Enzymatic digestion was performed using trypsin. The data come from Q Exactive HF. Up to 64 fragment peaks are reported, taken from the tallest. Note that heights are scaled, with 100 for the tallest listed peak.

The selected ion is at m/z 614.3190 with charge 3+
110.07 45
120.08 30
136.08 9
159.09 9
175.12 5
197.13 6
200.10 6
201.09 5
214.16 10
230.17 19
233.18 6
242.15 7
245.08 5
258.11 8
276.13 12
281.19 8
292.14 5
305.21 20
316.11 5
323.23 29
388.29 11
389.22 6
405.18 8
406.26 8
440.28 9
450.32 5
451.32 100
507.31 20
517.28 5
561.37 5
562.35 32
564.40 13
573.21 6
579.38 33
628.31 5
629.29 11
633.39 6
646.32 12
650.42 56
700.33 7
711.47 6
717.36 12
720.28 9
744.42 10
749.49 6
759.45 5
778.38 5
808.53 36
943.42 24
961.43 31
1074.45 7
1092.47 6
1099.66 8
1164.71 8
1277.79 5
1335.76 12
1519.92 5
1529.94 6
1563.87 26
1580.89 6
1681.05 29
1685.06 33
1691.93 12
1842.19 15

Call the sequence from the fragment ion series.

The precursor, m/z 614.3190 with charge state 3+, has neutral mass 1839.935 Da.

In the y series, reading runs from the C-terminus and begins at water plus a proton (19.018):
y1 451.32: +432.30 = K(+304.21)
y2 579.38: +128.06 = Q
y3 650.42: +71.04 = A
y4 749.49: +99.07 = V
Mass difference, last y ion to MH+: 1091.45 = a gap, not read here

b ions read from the N-terminal end; the starting point is a proton (1.007):
b2 242.15: +241.14 = maybe L/I + Q; order not shown
b3 389.22: +147.07 = F
b4 517.28: +128.06 = Q
b5 646.32: +129.04 = E
b6 717.36: +71.04 = A
b8 961.43: +244.07 = maybe D + E, or M(+15.99) + P; order not shown
b9 1092.47: +131.04 = M

These steps get as far as (241.14 Da)FQEA(244.07 Da)MVAQK[TMTpro], leaving the gaps open.

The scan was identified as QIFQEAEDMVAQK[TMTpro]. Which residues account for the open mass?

- QI: calculated 241.143, observed 241.14
- ED: calculated 244.070, observed 244.07
Calculated mass 1839.936 Da; observed 1839.935 Da.

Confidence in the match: confident
Marked peaks:
m/z 120.08: imm(F)
m/z 200.10: internal AQ
m/z 201.09: internal EA
m/z 214.16: a2
m/z 242.15: b2
m/z 245.08: internal ED
m/z 258.11: internal QE
m/z 276.13: internal FQ
m/z 305.21: whole tag
m/z 316.11: internal AED
m/z 389.22: b3
m/z 405.18: internal FQE
m/z 451.32: y1
m/z 517.28: b4
m/z 561.37: y2-H2O
m/z 562.35: y2-NH3
m/z 579.38: y2
m/z 628.31: b5-H2O
m/z 629.29: b5-NH3
m/z 633.39: y3-NH3
m/z 646.32: b5
m/z 650.42: y3
m/z 700.33: b6-NH3
m/z 717.36: b6
m/z 749.49: y4
m/z 943.42: b8-H2O
m/z 961.43: b8
m/z 1074.45: b9-H2O
m/z 1092.47: b9